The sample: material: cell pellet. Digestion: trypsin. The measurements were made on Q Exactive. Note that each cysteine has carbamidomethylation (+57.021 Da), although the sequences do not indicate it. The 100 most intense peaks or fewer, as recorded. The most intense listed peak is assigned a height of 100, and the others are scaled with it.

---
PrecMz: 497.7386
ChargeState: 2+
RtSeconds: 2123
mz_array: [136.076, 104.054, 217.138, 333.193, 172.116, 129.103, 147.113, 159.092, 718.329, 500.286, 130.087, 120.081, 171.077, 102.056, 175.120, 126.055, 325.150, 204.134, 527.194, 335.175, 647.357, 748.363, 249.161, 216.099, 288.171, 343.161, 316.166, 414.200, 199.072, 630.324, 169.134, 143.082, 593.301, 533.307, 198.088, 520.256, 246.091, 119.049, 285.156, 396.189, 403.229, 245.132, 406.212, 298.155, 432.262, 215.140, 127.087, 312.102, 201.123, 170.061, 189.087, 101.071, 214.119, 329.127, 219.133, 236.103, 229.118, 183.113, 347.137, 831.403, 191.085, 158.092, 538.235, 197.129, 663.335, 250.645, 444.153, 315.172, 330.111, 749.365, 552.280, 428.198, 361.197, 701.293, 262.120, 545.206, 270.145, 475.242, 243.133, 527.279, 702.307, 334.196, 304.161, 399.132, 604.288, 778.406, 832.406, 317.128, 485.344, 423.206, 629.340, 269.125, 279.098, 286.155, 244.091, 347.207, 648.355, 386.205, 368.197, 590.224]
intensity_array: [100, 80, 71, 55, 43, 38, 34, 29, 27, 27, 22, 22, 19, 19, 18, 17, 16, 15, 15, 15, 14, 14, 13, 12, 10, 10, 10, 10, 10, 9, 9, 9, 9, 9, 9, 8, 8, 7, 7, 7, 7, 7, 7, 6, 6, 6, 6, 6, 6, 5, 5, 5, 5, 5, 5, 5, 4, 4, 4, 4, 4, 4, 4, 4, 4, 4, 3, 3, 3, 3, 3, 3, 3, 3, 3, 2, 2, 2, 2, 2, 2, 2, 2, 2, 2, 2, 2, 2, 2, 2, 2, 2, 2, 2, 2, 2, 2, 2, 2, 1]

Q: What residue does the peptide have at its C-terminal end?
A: Lysine (K)

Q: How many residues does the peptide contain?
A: Residue count: 8.

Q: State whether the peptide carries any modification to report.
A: No modifications to list.

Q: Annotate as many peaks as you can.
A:
y1 +K	147.113
y2 +W	333.193
y3 +V	432.262
y4 +T	533.307
y5 +N	647.357
y6 +M	778.406
y1-H2O	129.103
y1-NH3	130.087
y2-NH3	316.166
y5-H2O	629.340
y5-NH3	630.324
y5-H2O^2	315.172
b2-H2O	199.072
b3-H2O	330.111
b4-H2O	444.153
b5-H2O	545.206
a1	102.056
a2	189.087
MNT-H2O internal	329.127
MNT internal	347.137
Imm-M	104.054
Imm-W	159.092
y2 iso1	334.196
y5 iso1	648.355

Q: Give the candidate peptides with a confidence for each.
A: ESMNTVWK
Match confidence: 0.99
Probable co-eluting peptide: MIEVNAMGK, charge 2, m/z 496.75; its peaks: y2 204.134, b2 245.132, y3 335.175, y4 406.212, y5 520.256, y7 748.363